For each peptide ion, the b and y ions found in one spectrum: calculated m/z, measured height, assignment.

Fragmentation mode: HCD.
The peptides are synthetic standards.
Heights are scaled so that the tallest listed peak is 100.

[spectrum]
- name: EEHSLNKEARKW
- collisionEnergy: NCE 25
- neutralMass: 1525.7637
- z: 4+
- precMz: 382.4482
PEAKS
205.097   5.2 [y1] / 259.092   1.5 [b2] / 273.161   4.1 [y6 3+] / 280.669   58.7 [y4 2+] / 311.175   3.6 [y7 3+] / 345.190   7.8 [y5 2+] / 348.870   4.4 [y8 3+] / 396.151   3.4 [b3] /
398.867   2.6 [b10 3+] / 409.238   32.1 [y6 2+] / 423.567   43.8 [y10 3+] / 441.565   100.0 [b11 3+] / 466.259   30.1 [y7 2+] / 466.581   9.7 [y11 3+] / 483.183   2.6 [b4] / 522.801   3.7 [y8 2+] /
560.330   7.1 [y4] / 566.317   9.4 [y9 2+] / 596.267   1.5 [b5] / 597.797   1.9 [b10 2+] / 689.373   11.2 [y5]

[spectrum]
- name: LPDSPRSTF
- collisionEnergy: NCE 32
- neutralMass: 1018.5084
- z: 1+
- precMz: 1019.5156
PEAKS
413.203   2.5 [b4] / 607.320   15.2 [y5] / 666.357   4.6 [b6] / 694.352   100.0 [y6] / 753.389   4.1 [b7] / 809.379   16.1 [y7]

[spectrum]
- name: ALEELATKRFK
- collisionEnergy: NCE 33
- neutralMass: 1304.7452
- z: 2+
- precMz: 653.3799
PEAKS
147.113   12.8 [y1] / 185.128   63.1 [b2] / 294.181   6.0 [y2] / 314.171   28.2 [b3] / 375.735   4.4 [y6 2+] / 432.277   13.4 [y7 2+] / 443.214   19.3 [b4] / 450.282   16.6 [y3] /
496.798   10.7 [y8 2+] / 506.793   3.3 [b9 2+] / 556.298   3.2 [b5] / 561.319   24.4 [y9 2+] / 578.377   15.0 [y4] / 617.861   13.2 [y10 2+] / 679.425   47.1 [y5] / 750.462   100.0 [y6] /
863.546   61.3 [y7] / 992.589   46.3 [y8] / 1012.579   2.2 [b9] / 1121.631   52.2 [y9]

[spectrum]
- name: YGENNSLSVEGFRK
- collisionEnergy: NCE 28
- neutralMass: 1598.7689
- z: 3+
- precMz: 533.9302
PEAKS
147.113   6.7 [y1] / 221.092   14.5 [b2] / 254.156   2.1 [y4 2+] / 318.677   2.9 [y5 2+] / 350.135   1.8 [b3] / 368.211   5.2 [y6 2+] / 411.727   8.4 [y7 2+] / 468.269   3.7 [y8 2+] /
507.304   14.7 [y4] / 511.785   8.0 [y9 2+] / 568.807   7.4 [y10 2+] / 625.828   24.9 [y11 2+] / 636.346   23.5 [y5] / 665.253   2.2 [b6] / 690.349   25.0 [y12 2+] / 718.860   100.0 [y13 2+] /
735.415   9.8 [y6] / 822.447   23.5 [y7] / 935.531   5.7 [y8]

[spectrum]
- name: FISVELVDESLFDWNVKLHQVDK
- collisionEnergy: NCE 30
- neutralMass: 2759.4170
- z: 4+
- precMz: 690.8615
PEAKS
147.113   7.7 [y1] / 261.160   28.1 [b2] / 262.140   6.2 [y2] / 348.192   6.0 [b3] / 361.208   5.7 [y3] / 489.267   7.7 [y4] / 576.303   17.2 [b5] / 626.326   12.0 [y5] /
633.851   17.5 [y10 2+] / 689.387   15.0 [b6] / 691.365   100.0 [y11 2+] / 739.410   8.2 [y6] / 764.899   68.5 [y12 2+] / 821.441   25.1 [y13 2+] / 864.957   42.4 [y14 2+] / 867.505   8.5 [y7] /
903.482   6.2 [b8] / 929.478   20.3 [y15 2+] / 986.992   53.8 [y16 2+] / 1032.525   3.3 [b9] / 1036.526   19.7 [y17 2+] / 1080.616   4.9 [y9] / 1093.068   9.8 [y18 2+] / 1157.589   10.5 [y19 2+] /
1381.722   4.6 [y11]

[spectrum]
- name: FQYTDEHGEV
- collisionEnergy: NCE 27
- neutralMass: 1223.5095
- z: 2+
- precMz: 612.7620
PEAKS
118.086   4.2 [y1] / 276.134   48.6 [b2] / 441.209   7.7 [y4] / 554.223   4.8 [b9 2+] / 570.252   4.0 [y5] / 685.279   7.6 [y6] / 786.326   22.3 [y7] / 949.390   100.0 [y8] /
1077.448   4.8 [y9] / 1107.438   3.9 [b9]

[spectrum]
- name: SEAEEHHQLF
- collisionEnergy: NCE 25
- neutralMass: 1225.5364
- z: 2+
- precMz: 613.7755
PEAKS
166.086   7.0 [y1] / 217.082   29.0 [b2] / 279.170   12.4 [y2] / 288.119   10.7 [b3] / 407.229   2.6 [y3] / 410.665   1.4 [b7 2+] / 417.162   4.2 [b4] / 470.220   2.2 [y7 2+] /
474.694   74.8 [b8 2+] / 505.738   30.1 [y8 2+] / 531.236   100.0 [b9 2+] / 544.288   8.1 [y4] / 546.204   3.1 [b5] / 570.259   6.0 [y9 2+] / 681.347   9.6 [y5] / 683.263   5.7 [b6] /
810.389   9.4 [y6] / 820.322   16.3 [b7] / 939.432   11.6 [y7] / 948.381   18.3 [b8] / 1010.469   28.7 [y8] / 1061.465   3.9 [b9]

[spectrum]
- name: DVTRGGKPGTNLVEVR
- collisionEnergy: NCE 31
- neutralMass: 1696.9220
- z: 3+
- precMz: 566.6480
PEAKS
175.119   42.6 [y1] / 215.103   9.8 [b2] / 274.187   100.0 [y2] / 316.150   3.5 [b3] / 403.230   13.8 [y3] / 406.225   7.4 [b8 2+] / 434.735   4.4 [b9 2+] / 472.251   8.0 [b4] /
485.259   10.7 [b10 2+] / 492.777   55.9 [y9 2+] / 502.298   48.3 [y4] / 529.273   3.8 [b5] / 542.281   8.4 [b11 2+] / 585.336   9.6 [y11 2+] / 586.294   5.9 [b6] / 598.823   15.3 [b12 2+] /
613.846   7.2 [y12 2+] / 615.382   22.9 [y5] / 648.357   8.7 [b13 2+] / 712.878   48.1 [b14 2+] / 714.389   53.1 [b7] / 729.425   24.7 [y6] / 742.421   9.4 [y14 2+] / 830.473   9.2 [y7] /
887.495   12.5 [y8] / 984.547   7.9 [y9]